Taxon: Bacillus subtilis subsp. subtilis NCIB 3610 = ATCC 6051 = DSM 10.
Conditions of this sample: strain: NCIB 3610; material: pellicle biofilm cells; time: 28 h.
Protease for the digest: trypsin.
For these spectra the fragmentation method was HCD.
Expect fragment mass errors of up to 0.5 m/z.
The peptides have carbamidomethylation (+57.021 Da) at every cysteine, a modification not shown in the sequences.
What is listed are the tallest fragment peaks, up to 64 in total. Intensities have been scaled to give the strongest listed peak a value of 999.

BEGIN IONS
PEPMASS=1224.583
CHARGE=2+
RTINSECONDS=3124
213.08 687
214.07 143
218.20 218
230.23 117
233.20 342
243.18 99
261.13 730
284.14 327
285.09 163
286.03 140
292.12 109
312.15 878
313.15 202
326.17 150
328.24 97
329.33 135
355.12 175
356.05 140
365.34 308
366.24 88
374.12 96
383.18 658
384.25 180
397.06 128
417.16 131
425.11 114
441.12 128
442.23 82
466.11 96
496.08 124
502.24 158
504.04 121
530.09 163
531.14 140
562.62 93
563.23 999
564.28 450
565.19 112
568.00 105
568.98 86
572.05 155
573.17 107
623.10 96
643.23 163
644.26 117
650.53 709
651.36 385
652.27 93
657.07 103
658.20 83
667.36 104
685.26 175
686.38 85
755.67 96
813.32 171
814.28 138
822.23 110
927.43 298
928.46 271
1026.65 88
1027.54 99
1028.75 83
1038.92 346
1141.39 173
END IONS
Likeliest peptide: EMLPDVAFYQNNVNYSPTFAK, probability 0.99
Mods: none
Matched intensity: 40%
Protein match: Thioredoxin-like protein YusE (yusE, O32171)
Taxon: Bacillus subtilis
Neutral mass: 2447.151 Da
Order taken from the database: E1-M2, P4-V6, A7-N12, A20-K21
Peak labels:
218.20 y2 +AK
365.34 y3 +F
466.11 y4 +T
563.23 y5 +P
650.53 y6 +S
813.32 y7 +Y
927.43 y8 +N
1026.65 y9 +V
261.13 b2 +EM
374.12 b3 +L
685.26 b6 +PDV
243.18 b2-H2O
667.36 b6-H2O
233.20 a2
366.24 y3 13C
564.28 y5 13C
651.36 y6 13C
686.38 b6 13C